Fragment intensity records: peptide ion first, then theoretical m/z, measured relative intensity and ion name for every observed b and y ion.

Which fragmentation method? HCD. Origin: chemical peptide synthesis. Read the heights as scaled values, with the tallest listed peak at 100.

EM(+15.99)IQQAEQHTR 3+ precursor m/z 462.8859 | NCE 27
175.119	5	y1
207.116	3	y3(2+)
271.146	6	y4(2+)
276.167	14	y2
277.085	16	b2
335.667	8	y5(2+)
371.186	51	y6(2+)
390.169	3	b3
413.226	21	y3
435.215	45	y7(2+)
499.244	50	y8(2+)
518.228	2	b4
541.284	25	y4
555.786	100	y9(2+)
629.304	5	y10(2+)
646.286	3	b5
670.327	18	y5
717.324	2	b6
741.364	22	y6
846.366	1	b7
869.422	21	y7
997.481	1	y8

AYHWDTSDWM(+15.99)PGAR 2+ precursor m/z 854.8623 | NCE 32
175.119	28	y1
235.108	1	b2
246.156	2	y2
303.178	2	y3
372.167	100	b3
400.230	31	y4
547.266	5	y5
558.246	8	b4
673.273	10	b5
733.345	17	y6
737.812	33	y12(2+)
774.321	2	b6
819.344	2	y13(2+)
848.372	3	y7
861.353	1	b7
935.404	6	y8
976.380	4	b8
1036.452	11	y9
1151.479	24	y10
1162.459	2	b9
1309.494	1	b10
1337.558	21	y11
1474.617	1	y12

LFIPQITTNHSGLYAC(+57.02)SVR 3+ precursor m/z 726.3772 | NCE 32
175.119	9	y1
261.160	79	b2
575.277	4	y10(2+)
592.287	7	y5
655.349	5	b12(2+)
733.346	10	y13(2+)
755.350	13	y6
789.888	22	y14(2+)
853.918	7	y15(2+)
902.444	100	y16(2+)
925.456	14	y8
958.986	14	y17(2+)
1012.488	17	y9
1149.547	7	y10
1263.590	6	y11
1364.638	8	y12
1465.685	8	y13

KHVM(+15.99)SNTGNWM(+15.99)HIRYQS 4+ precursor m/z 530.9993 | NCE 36
106.050	100	y1
234.108	8	y2
256.636	14	b4(2+)
266.161	35	b2
300.152	32	b5(2+)
357.174	17	b6(2+)
365.230	40	b3
397.172	8	y3
402.212	39	y6(2+)
407.697	6	b7(2+)
475.729	12	y7(2+)
493.230	11	b9(2+)
512.265	20	b4
553.273	71	y4
568.769	15	y8(2+)
586.269	6	b10(2+)
625.790	18	y9(2+)
654.301	46	y10(2+)
666.357	46	y5
704.825	20	y11(2+)
713.340	12	b6
728.316	7	b12(2+)
803.416	53	y6
950.451	8	y7

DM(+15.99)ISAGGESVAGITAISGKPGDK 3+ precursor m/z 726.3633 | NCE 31
147.113	15	y1
263.070	100	b2
376.154	20	b3
401.227	4	y8(2+)
416.214	34	y4
463.186	5	b4
601.330	8	y6
688.362	26	y7
793.923	6	y17(2+)
801.446	12	y8
822.434	20	y18(2+)
857.952	12	y19(2+)
872.484	12	y9
881.438	9	b19(2+)
901.468	27	y20(2+)
958.010	11	y21(2+)
973.531	22	y10
1143.637	22	y12
1214.674	21	y13
1376.636	8	b15

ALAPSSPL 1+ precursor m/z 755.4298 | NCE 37
132.102	1	y1
185.128	23	b2
229.155	100	y2
256.166	7	b3
316.187	24	y3
353.218	1	b4
403.219	1	y4
500.271	10	y5
527.282	1	b6
571.309	2	y6

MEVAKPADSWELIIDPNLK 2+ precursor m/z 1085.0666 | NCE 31
147.113	9	y1
260.197	9	y2
261.090	65	b2
360.159	60	b3
431.196	26	b4
471.293	100	y4
586.320	19	y5
699.404	11	y6
812.488	7	y7
842.408	7	b8
869.972	26	y15(2+)
898.450	6	b16(2+)
905.491	8	y16(2+)
925.572	6	y8
1327.726	11	y11
1470.730	11	b13
1610.842	87	y14
1698.841	26	b15